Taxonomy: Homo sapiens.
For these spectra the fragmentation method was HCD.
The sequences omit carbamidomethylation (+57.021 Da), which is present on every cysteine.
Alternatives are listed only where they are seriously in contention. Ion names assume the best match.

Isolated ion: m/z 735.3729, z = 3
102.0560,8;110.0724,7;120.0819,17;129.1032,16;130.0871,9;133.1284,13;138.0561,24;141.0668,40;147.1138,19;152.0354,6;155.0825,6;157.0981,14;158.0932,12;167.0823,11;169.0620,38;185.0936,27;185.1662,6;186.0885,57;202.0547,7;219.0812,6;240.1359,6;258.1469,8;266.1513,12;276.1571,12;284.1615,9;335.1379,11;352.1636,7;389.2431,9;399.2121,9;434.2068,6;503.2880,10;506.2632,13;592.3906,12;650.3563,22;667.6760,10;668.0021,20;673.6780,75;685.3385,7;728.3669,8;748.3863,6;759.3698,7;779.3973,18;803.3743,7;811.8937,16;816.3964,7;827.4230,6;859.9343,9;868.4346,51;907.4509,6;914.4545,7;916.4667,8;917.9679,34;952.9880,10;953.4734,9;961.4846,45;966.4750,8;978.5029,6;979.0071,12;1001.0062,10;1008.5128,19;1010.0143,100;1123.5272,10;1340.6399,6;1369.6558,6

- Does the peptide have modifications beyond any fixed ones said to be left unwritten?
  Negative.

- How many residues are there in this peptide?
  Residues: 19.

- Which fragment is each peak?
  [(102.0560, "immonium E"), (120.0819, "immonium F"), (129.1032, "y_1-H2O+"), (130.0871, "y_1-NH3+"), (147.1138, "y_1+"), (157.0981, "internal PS-CO"), (158.0932, "a_2+"), (167.0823, "internal PS-H2O"), (169.0620, "b_2-NH3+"), (185.0936, "internal PS"), (186.0885, "b_2+"), (258.1469, "y_2-H2O+"), (266.1513, "internal PSV-H2O"), (276.1571, "y_2+"), (284.1615, "internal PSV"), (352.1636, "b_4-H2O+"), (389.2431, "y_3+"), (503.2880, "y_4+"), (650.3563, "y_5+"), (673.6780, "y_17+++"), (779.3973, "y_6+"), (803.3743, "y_13-NH3++"), (811.8937, "y_13++"), (868.4346, "y_14++"), (907.4509, "y_7+"), (917.9679, "y_15++"), (961.4846, "y_16++"), (1001.0062, "y_17-H2O++"), (1008.5128, "y_8+"), (1010.0143, "y_17++"), (1123.5272, "y_9+")]

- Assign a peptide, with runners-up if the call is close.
  ANPSVLERDVDTQEFNLEK
Posterior probability: 99%